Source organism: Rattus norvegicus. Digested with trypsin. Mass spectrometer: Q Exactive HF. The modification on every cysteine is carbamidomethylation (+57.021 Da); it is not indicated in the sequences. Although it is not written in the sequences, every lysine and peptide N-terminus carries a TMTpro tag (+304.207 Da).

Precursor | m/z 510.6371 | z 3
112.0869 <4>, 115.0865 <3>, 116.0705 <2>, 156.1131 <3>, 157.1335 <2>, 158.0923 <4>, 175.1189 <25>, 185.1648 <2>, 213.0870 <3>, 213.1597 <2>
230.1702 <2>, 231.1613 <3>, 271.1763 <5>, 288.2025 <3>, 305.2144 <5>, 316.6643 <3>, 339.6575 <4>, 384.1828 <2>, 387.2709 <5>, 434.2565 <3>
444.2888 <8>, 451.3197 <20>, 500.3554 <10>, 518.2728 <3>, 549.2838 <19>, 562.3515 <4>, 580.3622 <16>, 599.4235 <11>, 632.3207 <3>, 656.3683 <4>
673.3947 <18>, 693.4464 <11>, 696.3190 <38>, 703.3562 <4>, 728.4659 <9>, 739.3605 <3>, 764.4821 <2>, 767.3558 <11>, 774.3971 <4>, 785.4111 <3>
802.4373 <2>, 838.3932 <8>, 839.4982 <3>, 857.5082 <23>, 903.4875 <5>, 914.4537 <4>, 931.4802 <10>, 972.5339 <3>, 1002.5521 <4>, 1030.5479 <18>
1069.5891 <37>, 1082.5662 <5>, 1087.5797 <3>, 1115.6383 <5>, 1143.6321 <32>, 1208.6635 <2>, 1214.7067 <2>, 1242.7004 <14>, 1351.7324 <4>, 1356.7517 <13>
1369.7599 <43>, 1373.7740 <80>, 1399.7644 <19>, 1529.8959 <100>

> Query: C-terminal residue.
The residue is arginine (R).

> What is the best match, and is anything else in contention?
RPDEEVLVLR
Confidence: 0.99
Also possible: n/a

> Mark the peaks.
112.0869 = imm R-17 | 158.0923 = y1-17 | 175.1189 = y1 | 231.1613 = b1^2+ | 271.1763 = y2-17 | 288.2025 = y2 | 305.2144 = intact tag | 387.2709 = y3 | 500.3554 = y4 | 599.4235 = y5 | 656.3683 = b3-17 | 673.3947 = b3 | 728.4659 = y6 | 785.4111 = b4-17 | 802.4373 = b4 | 839.4982 = y7-18 | 857.5082 = y7 | 903.4875 = a5 | 914.4537 = b5-17 | 931.4802 = b5 | 972.5339 = y8 | 1002.5521 = a6 | 1030.5479 = b6 | 1069.5891 = y9 | 1115.6383 = a7 | 1143.6321 = b7 | 1214.7067 = a8 | 1242.7004 = b8 | 1529.8959 = precursor
Further peaks fit a co-eluting peptide: EDM(ox)AALEK [z=3] - 451.3197 = y1 | 549.2838 = b2 | 580.3622 = y2 | 693.4464 = y3 | 696.3190 = b3 | 764.4821 = y4 | 767.3558 = b4 | 838.3932 = b5